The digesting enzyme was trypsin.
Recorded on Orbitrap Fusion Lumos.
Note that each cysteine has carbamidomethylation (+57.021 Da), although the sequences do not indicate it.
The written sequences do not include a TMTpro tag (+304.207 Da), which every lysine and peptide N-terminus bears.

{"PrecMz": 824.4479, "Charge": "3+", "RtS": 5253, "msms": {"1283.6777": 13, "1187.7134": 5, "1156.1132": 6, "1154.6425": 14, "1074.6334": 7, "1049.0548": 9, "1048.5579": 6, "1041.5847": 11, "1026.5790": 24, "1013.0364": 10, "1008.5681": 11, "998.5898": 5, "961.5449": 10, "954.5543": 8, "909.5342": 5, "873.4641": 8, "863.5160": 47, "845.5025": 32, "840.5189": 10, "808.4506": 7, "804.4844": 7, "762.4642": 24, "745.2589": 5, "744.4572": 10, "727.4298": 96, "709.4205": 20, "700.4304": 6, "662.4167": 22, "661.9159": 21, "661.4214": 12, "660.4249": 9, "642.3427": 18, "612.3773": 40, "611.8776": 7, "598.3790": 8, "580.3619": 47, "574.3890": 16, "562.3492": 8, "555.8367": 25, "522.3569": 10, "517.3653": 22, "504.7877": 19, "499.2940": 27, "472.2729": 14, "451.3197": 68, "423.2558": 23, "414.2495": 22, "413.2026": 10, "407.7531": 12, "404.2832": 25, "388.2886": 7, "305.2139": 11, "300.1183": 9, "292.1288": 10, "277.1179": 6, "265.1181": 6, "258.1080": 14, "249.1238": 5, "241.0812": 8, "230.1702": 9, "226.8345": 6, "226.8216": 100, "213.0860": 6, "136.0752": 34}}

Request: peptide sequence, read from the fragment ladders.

For the precursor at m/z 824.4479 in charge state 3+, the neutral mass is 2470.322 Da.

y ions, from the C-terminus, starting at water plus a proton (19.018):
y1 451.3197: +432.3019 = K(+304.21)
y2 580.3619: +129.0422 = E
y3 727.4298: +147.0679 = F
y4 840.5189: +113.0891 = L/I
y5 954.5543: +114.0354 = N
y6 1041.5847: +87.0304 = S
Interval from the last y ion to the full peptide (MH+): 1429.74 = residues left unassigned

b ladder, read from the N-terminal end, beginning with a proton (1.007):
b1 404.2832: +403.2759 = V with the terminal +304.21
b2 517.3653: +113.0821 = L/I
b3 574.3890: +57.0237 = G
b4 661.4214: +87.0324 = S
b5 762.4642: +101.0428 = T
b6 863.5160: +101.0518 = T
b7 1026.5790: +163.0630 = Y
b8 1154.6425: +128.0635 = Q
b9 1283.6777: +129.0352 = E

The complement of y 1041.5847 lies 147.07 from b 1283.6777: F

The peptide VIGSTTYQEFSNIFEK is the match, with a theoretical mass of 2470.324 Da. Note that the steps do not separate L from I.

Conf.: 99%
Interpreted peaks: y1 (451.3197), y2 (580.3619), y3 (727.4298), y4 (840.5189), y5 (954.5543), y6 (1041.5847), b1 (404.2832), b2 (517.3653), b3 (574.3890), b4 (661.4214), b5 (762.4642), b6 (863.5160), b7 (1026.5790), b8 (1154.6425), b9 (1283.6777), y2-H2O (562.3492), y3-H2O (709.4205), b5-H2O (744.4572), b6-H2O (845.5025), b7-H2O (1008.5681), a7 (998.5898), int(EF-CO) (249.1238), int(QE) (258.1080), int(TY) (265.1181), int(EF) (277.1179), int(YQ) (292.1288), Y immonium (136.0752), whole tag (305.2139)